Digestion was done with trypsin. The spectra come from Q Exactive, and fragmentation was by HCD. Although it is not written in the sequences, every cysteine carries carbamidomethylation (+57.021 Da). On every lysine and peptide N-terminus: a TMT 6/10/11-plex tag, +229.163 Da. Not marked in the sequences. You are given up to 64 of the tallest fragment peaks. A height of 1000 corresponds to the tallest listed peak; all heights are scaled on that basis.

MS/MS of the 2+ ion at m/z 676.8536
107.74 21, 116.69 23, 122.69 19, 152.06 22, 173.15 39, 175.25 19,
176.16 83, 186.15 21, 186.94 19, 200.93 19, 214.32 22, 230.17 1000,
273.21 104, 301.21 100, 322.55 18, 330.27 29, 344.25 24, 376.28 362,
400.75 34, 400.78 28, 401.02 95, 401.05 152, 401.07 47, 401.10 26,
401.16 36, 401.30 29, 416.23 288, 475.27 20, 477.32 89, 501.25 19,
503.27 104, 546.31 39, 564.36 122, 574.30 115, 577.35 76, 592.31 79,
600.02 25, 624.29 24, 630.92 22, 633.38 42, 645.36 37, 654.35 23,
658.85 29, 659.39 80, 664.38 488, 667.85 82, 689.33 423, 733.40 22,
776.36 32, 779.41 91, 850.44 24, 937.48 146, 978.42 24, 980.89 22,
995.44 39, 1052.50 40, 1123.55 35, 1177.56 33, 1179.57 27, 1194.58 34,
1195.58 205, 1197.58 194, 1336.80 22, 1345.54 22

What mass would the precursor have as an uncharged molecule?
1351.693 Da; that is (m/z − 1.00728) times 2.

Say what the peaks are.
230.17 -> cleaved tag, 273.21 -> a1+, 301.21 -> b1+, 376.28 -> y1+, 416.23 -> b2+, 475.27 -> a3+, 503.27 -> b3+, 546.31 -> a4+, 574.30 -> b4+, 577.35 -> y3+, 664.38 -> y4+, 667.85 -> parent-H2O++, 689.33 -> b5+, 776.36 -> b6+, 779.41 -> y5+, 937.48 -> y7+, 1052.50 -> y8+

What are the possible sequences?
1. ADSAN[+0.9840]SSNK 99%

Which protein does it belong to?
FYN-binding protein 1 (Fyb1, D3ZIE4), residues 373 to 381; the same sequence is also encoded elsewhere (other genes: 1).